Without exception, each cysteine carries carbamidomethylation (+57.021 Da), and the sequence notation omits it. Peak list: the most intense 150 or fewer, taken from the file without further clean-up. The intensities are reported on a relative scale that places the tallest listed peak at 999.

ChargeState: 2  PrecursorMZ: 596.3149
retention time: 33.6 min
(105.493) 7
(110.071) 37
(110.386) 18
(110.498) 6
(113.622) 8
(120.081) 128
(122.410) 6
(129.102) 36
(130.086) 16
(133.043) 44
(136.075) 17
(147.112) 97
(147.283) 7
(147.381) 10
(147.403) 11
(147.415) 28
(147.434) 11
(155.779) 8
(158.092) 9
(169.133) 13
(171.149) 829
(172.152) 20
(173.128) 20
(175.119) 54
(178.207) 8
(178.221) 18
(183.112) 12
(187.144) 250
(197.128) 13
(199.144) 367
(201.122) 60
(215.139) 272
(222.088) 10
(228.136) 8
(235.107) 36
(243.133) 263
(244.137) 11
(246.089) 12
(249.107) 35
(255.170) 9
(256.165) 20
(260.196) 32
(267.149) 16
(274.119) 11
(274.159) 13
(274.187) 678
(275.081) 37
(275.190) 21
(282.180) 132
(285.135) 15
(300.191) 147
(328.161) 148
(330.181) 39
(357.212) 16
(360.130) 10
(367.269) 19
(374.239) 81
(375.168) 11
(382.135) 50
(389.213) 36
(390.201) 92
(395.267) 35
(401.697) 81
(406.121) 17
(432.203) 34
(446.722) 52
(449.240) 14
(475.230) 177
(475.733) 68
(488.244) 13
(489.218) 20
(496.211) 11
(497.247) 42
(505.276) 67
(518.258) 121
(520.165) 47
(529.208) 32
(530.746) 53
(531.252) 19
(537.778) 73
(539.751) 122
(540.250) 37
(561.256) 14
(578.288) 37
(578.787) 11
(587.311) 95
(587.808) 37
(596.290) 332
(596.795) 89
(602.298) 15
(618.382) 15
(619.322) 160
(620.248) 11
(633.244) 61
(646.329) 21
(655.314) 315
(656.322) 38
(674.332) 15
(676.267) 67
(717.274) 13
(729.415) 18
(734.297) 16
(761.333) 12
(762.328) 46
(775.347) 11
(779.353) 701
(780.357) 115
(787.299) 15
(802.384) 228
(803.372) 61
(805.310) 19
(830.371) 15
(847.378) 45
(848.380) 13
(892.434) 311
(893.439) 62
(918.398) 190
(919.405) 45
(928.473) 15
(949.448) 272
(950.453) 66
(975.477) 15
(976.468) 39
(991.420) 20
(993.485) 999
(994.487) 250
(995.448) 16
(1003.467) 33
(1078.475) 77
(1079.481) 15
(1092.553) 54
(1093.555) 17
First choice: VVTLCNMNIK
P(correct): 99%
Molecular formula: C50H90N14O15S2 | Error: +0.1 ppm | Bonds covered: 9 of 9 | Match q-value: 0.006 | Measured neutral mass: 1190.615 Da | Stretches of unproven order: none
Annotation:
- y1-H2O, 129.102
- y1-NH3, 130.086
- imm(C(cam)), 133.043
- y1, 147.112
- a2, 171.149
- a2 M+1, 172.152
- int. VT-CO, 173.128
- int. VT-H2O, 183.112
- int. TL-CO, 187.144
- int. TL-H2O, 197.128
- b2, 199.144
- int. VT, 201.122
- int. TL, 215.139
- int. NI, 228.136
- int. NM, 246.089
- y2, 260.196
- int. LC, 274.119
- int. CN, 275.081
- b3-H2O, 282.180
- b3, 300.191
- y3-NH3, 357.212
- int. NMN, 360.130
- y3, 374.239
- int. TLC, 375.168
- b4-H2O, 395.267
- int. CNM, 406.121
- y7++, 446.722
- int. TLCN, 489.218
- y8++, 497.247
- y4, 505.276
- int. CNMN, 520.165
- y9-H2O++, 537.778
- precursor-H2O++, 587.311
- precursor-H2O++ M+1, 587.808
- y5-NH3, 602.298
- y5, 619.322
- y6-NH3, 762.328
- y6, 779.353
- y6 M+1, 780.357
- y7, 892.434
- y7 M+1, 893.439
- y8-H2O, 975.477
- y8, 993.485
- y8 M+1, 994.487
- y9, 1092.553
- y9 M+1, 1093.555

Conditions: Sample conditions: run type: standard; material: synthetic tryptic peptide pool. Fragment spectra were generated by HCD and measured on Orbitrap Fusion ETD. The sample consists of synthetic peptides.